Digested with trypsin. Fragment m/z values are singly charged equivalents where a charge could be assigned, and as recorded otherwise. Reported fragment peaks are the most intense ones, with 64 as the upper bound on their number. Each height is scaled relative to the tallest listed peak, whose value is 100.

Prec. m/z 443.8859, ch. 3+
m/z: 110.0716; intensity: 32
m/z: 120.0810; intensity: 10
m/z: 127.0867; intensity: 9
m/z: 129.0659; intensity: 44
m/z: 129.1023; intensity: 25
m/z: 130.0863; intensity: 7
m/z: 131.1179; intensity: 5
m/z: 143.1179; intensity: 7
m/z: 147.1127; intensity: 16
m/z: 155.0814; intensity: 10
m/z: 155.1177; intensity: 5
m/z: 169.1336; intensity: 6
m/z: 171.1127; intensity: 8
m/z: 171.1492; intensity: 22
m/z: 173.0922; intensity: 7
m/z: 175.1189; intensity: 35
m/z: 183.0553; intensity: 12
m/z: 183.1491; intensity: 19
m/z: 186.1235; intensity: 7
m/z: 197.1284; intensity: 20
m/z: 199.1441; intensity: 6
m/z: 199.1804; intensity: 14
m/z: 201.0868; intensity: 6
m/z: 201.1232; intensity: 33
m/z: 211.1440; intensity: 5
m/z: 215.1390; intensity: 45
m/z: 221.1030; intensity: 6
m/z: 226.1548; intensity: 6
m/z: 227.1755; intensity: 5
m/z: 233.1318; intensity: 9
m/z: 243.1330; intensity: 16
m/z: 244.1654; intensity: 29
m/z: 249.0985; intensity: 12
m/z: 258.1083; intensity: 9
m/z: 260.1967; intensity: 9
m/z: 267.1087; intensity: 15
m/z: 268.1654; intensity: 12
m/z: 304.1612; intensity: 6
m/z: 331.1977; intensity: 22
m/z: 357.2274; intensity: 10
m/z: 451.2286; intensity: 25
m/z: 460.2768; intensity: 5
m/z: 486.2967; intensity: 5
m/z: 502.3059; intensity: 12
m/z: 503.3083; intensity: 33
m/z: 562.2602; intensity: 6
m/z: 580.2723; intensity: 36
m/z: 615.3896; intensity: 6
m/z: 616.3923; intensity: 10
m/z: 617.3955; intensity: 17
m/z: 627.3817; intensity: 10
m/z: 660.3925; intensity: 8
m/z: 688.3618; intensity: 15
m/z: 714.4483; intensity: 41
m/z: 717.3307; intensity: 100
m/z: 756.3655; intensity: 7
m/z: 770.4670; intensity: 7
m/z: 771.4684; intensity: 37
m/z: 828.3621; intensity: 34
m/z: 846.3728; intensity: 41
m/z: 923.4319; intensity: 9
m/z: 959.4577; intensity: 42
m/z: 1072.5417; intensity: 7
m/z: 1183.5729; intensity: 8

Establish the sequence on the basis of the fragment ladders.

A precursor at m/z 443.8859 with charge 3+ means a neutral mass of 1328.636 Da.

The y series goes from the C-terminus, and its starting value is water plus a proton (19.018):
y1 175.1189: +156.1011 = R
y2 304.1612: +129.0423 = E
y3 451.2286: +147.0674 = F
y4 580.2723: +129.0437 = E
y5 717.3307: +137.0584 = H
y6 846.3728: +129.0421 = E
y7 959.4577: +113.0849 = L/I
y8 1072.5417: +113.0840 = L/I
Whole peptide (MH+) minus the last y ion: 257.10 = a gap, perhaps A + W, or C(+57.02) + P, or E + Q

b-ion series, N-terminus onward, starting at 1.007 (a proton):
b ion 129.0659: +128.0586 = a gap, perhaps Q, or A + G
b ion 258.1083: +129.0424 = E

So far the sequence reads <128.0586>ELLEHEFER, with masses in place of the unread parts. Any L could be I.

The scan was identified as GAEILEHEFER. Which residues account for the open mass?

- GA: calculated 128.059, observed 128.0586
Peptide mass: 1328.636 Da (calculated).

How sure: confident, 99%
Interpreted peaks:
110.07,imm. H
120.08,imm. F
129.07,b2+
175.12,y1+
258.11,b3+
304.16,y2+
451.23,y3+
562.26,y4-H2O+
580.27,y4+
717.33,y5+
828.36,y6-H2O+
846.37,y6+
959.46,y7+
1072.54,y8+
1183.57,y9-H2O+